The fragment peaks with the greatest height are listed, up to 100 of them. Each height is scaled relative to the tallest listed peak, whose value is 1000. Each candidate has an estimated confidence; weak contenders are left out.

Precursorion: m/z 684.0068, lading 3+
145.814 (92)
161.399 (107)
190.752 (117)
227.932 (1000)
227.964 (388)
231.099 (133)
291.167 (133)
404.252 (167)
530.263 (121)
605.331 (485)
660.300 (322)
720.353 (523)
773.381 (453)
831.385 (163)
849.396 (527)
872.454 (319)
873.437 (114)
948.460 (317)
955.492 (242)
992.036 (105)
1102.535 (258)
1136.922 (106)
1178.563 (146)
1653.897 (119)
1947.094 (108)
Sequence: DKGPDFLVTEVEN[Deamidated]GGSLGSK
How sure: high, 90%
Elemental formula: C88H140N22O34 | Explained intensity: 64% | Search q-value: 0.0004
Fragment ions: 231.10 int. TE, 291.17 y_3, 404.25 y_4, 605.33 y_7, 660.30 b_6, 720.35 y_8, 773.38 b_7, 831.39 y_9-H2O, 849.40 y_9, 872.45 b_8, 948.46 y_10, 955.49 b_9-H2O, 1102.54 b_10, 1178.56 y_12

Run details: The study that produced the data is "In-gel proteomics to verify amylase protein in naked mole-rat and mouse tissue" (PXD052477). The study's record names Mus musculus and Heterocephalus glaber. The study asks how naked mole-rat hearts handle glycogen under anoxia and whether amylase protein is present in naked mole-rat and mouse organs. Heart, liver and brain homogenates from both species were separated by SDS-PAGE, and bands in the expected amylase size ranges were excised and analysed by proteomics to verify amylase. Conditions of this sample: extract: in-gel tryptic digest. The proteins underwent trypsin digestion. The fragmentation method was HCD, and the measurements were made on Orbitrap Exploris 480.